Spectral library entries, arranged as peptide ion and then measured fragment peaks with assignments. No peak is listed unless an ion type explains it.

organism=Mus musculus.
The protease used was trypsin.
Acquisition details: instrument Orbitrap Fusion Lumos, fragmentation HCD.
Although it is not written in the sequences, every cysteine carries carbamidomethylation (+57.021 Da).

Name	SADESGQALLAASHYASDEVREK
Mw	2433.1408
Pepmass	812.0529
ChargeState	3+
129.102 = 385 "y1-H2O+"; 130.086 = 152 "y1-NH3+"; 131.082 = 786 "a2+"; 136.076 = 330 "Y immonium"; 147.113 = 289 "y1+"
159.076 = 663 "b2+"; 199.181 = 405 "int LL-CO"; 201.124 = 291 "int EV-CO"; 217.082 = 261 "int ES"; 227.175 = 270 "int LL"
229.118 = 175 "int EV"; 245.077 = 463 "int DE"; 274.104 = 629 "b3+"; 332.109 = 148 "int DES"; 403.146 = 151 "b4+"
531.325 = 173 "y4+"; 660.374 = 230 "y5+"; 696.331 = 193 "y12++"; 731.848 = 450 "y13++"; 779.389 = 246 "y14-H2O++"
788.391 = 609 "y14++"; 844.934 = 579 "y15++"; 862.428 = 195 "y7+"; 880.458 = 801 "y16++"; 933.464 = 449 "y8+"
944.475 = 160 "y17++"; 964.488 = 159 "y18-NH3++"; 972.991 = 804 "y18++"; 1008.002 = 178 "y19-NH3++"; 1016.510 = 999 "y19++"
1072.024 = 143 "y20-H2O++"; 1081.031 = 363 "y20++"; 1096.528 = 475 "y9+"; 1138.543 = 597 "y21++"; 1233.580 = 249 "y10+"
1320.619 = 524 "y11+"; 1391.648 = 401 "y12+"; 1462.691 = 411 "y13+"; 1575.774 = 243 "y14+"
Confidence in the match: confident, 99%

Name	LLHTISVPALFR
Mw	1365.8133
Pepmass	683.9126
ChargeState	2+
110.071 = 524 "H immonium"; 120.081 = 29 "F immonium"; 175.119 = 111 "y1+"; 199.181 = 82 "a2+"; 211.119 = 32 "int HT-CO"
221.103 = 36 "int HT-H2O"; 227.175 = 23 "b2+"; 239.114 = 261 "int HT"; 251.150 = 94 "int LH"; 305.161 = 25 "y2-NH3+"
322.188 = 25 "y2+"; 334.187 = 51 "int LHT-H2O"; 346.224 = 87 "b3-H2O+"; 352.198 = 64 "int LHT"; 364.234 = 435 "b3+"
437.286 = 21 "a4+"; 447.272 = 134 "b4-H2O+"; 465.282 = 178 "b4+"; 550.372 = 22 "a5+"; 560.355 = 90 "b5-H2O+"
561.824 = 766 "y10-H2O++"; 570.829 = 437 "y10++"; 578.366 = 45 "b5+"; 586.335 = 73 "y5-NH3+"; 603.361 = 337 "y5+"
618.366 = 73 "y11-H2O++"; 627.370 = 29 "y11++"; 647.388 = 36 "b6-H2O+"; 674.908 = 160 "p-H2O++"; 702.430 = 144 "y6+"
746.454 = 31 "b7-H2O+"; 789.461 = 739 "y7+"; 902.545 = 671 "y8+"; 985.581 = 63 "y9-H2O+"; 1003.593 = 999 "y9+"
1122.637 = 28 "y10-H2O+"; 1140.651 = 127 "y10+"
Confidence in the match: confident, 99%

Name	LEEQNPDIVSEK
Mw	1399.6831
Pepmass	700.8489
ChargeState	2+
129.102 = 47 "y1-H2O+"; 147.113 = 84 "y1+"; 212.103 = 42 "int NP"; 213.087 = 65 "int PD"; 215.139 = 492 "a2+"
240.098 = 154 "int EQ-H2O"; 241.082 = 72 "int EE-H2O"; 243.109 = 47 "int QN"; 243.134 = 483 "b2+"; 258.109 = 93 "int EQ"
258.144 = 35 "y2-H2O+"; 259.093 = 45 "int EE"; 276.156 = 40 "y2+"; 326.171 = 94 "int PDI"; 354.142 = 95 "int EQN-H2O"
363.188 = 342 "y3+"; 369.141 = 53 "int EEQ-H2O"; 372.152 = 42 "int EQN"; 372.177 = 111 "b3+"; 387.151 = 35 "int EEQ"
394.214 = 64 "y7++"; 425.240 = 62 "int PDIV"; 440.214 = 50 "int NPDI"; 462.256 = 268 "y4+"; 500.235 = 50 "b4+"
575.340 = 167 "y5+"; 614.277 = 53 "b5+"; 690.367 = 58 "y6+"; 769.409 = 35 "y7-H2O+"; 787.419 = 999 "y7+"
884.441 = 44 "y8-NH3+"; 901.463 = 417 "y8+"; 1012.497 = 141 "y9-NH3+"; 1029.522 = 151 "y9+"; 1158.564 = 290 "y10+"
1287.605 = 65 "y11+"
Confidence in the match: confident, 99%

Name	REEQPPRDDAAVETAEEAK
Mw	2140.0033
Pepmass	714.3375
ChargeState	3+
129.102 = 360 "y1-H2O+"; 130.086 = 124 "y1-NH3+"; 147.113 = 245 "y1+"; 218.150 = 146 "y2+"; 226.118 = 63 "int QP"
329.182 = 57 "y3-H2O+"; 415.194 = 48 "b3+"; 504.745 = 132 "b8++"; 543.251 = 57 "b4+"; 562.260 = 999 "b9++"
633.298 = 105 "b11++"; 648.318 = 61 "y6+"; 682.827 = 101 "b12++"; 708.336 = 87 "p-H2O+++"; 747.355 = 124 "b13++"
833.395 = 118 "b15++"; 897.914 = 197 "b16++"; 962.438 = 234 "b17++"; 997.954 = 91 "b18++"; 998.461 = 125 "b18++ isotope"
1018.505 = 423 "y10+"
Confidence in the match: fairly confident, 90%